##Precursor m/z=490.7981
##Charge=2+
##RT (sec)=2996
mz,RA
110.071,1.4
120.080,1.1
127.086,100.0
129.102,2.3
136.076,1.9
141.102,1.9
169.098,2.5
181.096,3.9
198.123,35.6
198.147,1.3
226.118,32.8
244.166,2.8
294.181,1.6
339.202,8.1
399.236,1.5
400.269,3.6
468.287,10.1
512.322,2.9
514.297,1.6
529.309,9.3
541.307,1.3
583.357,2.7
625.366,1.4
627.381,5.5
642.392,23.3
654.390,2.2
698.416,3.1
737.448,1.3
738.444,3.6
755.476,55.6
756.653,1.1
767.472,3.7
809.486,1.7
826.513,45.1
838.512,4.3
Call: (cam)-PALLERPK - 0.60
Neutral mass: 979.582 Da
Peak assignments:
127.086  a(1)
129.102  y(1)-H2O
198.123  a(2)
226.118  b(2)
244.166  y(2)
339.202  b(3)
399.236  internal LER
400.269  y(3)
512.322  internal LLER
529.309  y(4)
625.366  y(5)-NH3
642.392  y(5)
738.444  y(6)-NH3
755.476  y(6)
809.486  y(7)-NH3
826.513  y(7)

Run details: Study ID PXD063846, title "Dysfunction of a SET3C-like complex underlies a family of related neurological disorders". Sample: Mus musculus. Sample conditions: strain: Flp-In T-REx 293; material: cells; genotype: TBLR1 knockout; treatment: bait: wild-type TBLR1-mCherry. The proteins underwent trypsin digestion. Acquired with HCD fragmentation.